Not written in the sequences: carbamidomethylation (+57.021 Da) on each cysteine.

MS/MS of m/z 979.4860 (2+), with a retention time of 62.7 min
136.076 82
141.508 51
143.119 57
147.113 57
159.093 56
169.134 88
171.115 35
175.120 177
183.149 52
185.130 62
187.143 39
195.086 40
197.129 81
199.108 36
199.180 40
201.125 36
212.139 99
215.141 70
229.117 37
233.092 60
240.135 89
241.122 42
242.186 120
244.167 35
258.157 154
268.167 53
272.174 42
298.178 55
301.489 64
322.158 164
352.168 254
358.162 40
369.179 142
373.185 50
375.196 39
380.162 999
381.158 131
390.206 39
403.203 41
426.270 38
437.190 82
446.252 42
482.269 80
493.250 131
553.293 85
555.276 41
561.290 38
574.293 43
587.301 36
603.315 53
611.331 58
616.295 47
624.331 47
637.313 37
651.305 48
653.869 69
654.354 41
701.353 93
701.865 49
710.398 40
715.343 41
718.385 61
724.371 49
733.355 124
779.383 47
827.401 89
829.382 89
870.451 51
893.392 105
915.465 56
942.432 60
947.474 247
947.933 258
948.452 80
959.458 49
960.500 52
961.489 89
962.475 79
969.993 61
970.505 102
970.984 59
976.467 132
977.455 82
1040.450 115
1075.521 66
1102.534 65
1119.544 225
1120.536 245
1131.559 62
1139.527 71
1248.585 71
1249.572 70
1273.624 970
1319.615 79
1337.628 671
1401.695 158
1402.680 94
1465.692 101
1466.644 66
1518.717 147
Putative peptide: [Formyl]-GFFIKPTVFGGVQDDM[Oxidation]R (85%)
Modifications: formylation on the N-terminus and oxidation on M16
Error: +8.7 ppm
Matched intensity: 47%
Bonds covered: 11 of 16
Protein match: Aldehyde dehydrogenase X, mitochondrial (ALDH1B1, P30837)
Protein positions: 395-411
Protein's organism: Homo sapiens
Precursor neutral mass: 1956.957 Da
Order not fixed by the main ion series: G1-F2, G10-D14
Interpreted peaks: 175.120 = y1; 233.092 = b2; 258.157 = y2-CH4SO; 298.178 = internal-PTV; 322.158 = y2; 352.168 = a3; 373.185 = y3-CH4SO; 380.162 = b3; 437.190 = y3; 493.250 = b4; 553.293 = b10-NH3(2+); 701.353 = b6-NH3; 715.343 = y6-CH4SO; 718.385 = b6; 724.371 = y13-H2O(2+); 733.355 = y13(2+); 829.382 = y8-CH4SO; 893.392 = y8; 970.984 = precursor-NH3(2+); 1040.450 = y9; 1075.521 = y10-CH4SO; 1139.527 = y10; 1273.624 = y12-CH4SO; 1319.615 = y12-H2O; 1337.628 = y12; 1465.692 = y13

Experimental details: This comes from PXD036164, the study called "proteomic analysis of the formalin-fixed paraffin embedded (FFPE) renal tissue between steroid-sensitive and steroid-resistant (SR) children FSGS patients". Derived from Homo sapiens. Conditions of this sample: material: kidney biopsy, formalin-fixed paraffin-embedded; clinical group: focal segmental glomerulosclerosis (children). Cleavage enzyme: trypsin. Acquisition details: instrument Q Exactive HF, fragmentation HCD.